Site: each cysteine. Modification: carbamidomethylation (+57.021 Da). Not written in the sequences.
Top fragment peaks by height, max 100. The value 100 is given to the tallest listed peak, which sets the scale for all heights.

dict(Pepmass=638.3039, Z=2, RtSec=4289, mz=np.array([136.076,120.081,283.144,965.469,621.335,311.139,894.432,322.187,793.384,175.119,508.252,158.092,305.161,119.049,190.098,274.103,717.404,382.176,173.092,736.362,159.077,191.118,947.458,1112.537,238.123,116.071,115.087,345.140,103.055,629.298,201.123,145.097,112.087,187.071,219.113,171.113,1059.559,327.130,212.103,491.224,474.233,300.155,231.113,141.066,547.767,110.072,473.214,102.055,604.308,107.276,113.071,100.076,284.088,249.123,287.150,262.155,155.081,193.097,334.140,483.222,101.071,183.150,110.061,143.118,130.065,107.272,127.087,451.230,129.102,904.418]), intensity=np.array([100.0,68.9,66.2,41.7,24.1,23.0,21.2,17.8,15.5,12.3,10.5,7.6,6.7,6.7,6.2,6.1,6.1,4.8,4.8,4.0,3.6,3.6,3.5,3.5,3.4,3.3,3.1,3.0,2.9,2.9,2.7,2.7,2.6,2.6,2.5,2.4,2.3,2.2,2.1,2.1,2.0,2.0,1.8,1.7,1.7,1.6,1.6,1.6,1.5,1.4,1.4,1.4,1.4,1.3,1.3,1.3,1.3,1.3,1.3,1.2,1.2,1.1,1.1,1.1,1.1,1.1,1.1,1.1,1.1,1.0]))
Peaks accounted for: 175.119 -> y1 | 322.187 -> y2 | 451.230 -> y3 | 508.252 -> y4 | 621.335 -> y5 | 736.362 -> y6 | 793.384 -> y7 | 894.432 -> y8 | 965.469 -> y9 | 1112.537 -> y10 | 311.139 -> b2 | 382.176 -> b3 | 483.222 -> b4 | 158.092 -> y1-NH3 | 305.161 -> y2-NH3 | 491.224 -> y4-NH3 | 604.308 -> y5-NH3 | 947.458 -> y9-H2O | 474.233 -> y9-H2O++ | 547.767 -> y10-H2O++ | 283.144 -> a2 | 629.298 -> parent-H2O++ | 141.066 -> internal TG-H2O | 143.118 -> internal IG-CO | 145.097 -> internal AT-CO | 155.081 -> internal AT-H2O | 159.077 -> internal TG | 171.113 -> internal IG | 173.092 -> internal AT | 187.071 -> internal GE | 191.118 -> internal FA-CO | 219.113 -> internal FA | 274.103 -> internal TGD | 300.155 -> internal IGE | 334.140 -> internal GEF | 345.140 -> internal ATGD | 102.055 -> immonium E | 112.087 -> immonium R-NH3 | 120.081 -> immonium F | 136.076 -> immonium Y
Potential peptides:
* YFATGDIGEFR (prob. 99%)
PTMs: none
Precursor error: +0.1 ppm
Cleavages seen: 10 of 10
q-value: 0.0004
Observed mass: 1274.593 Da
Residues whose order the peaks leave open: none

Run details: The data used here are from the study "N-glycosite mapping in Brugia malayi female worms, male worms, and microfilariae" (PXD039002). Material from Brugia malayi was analysed. Peptides were produced with trypsin as the protease. Fragmentation: HCD; instrument: Q Exactive.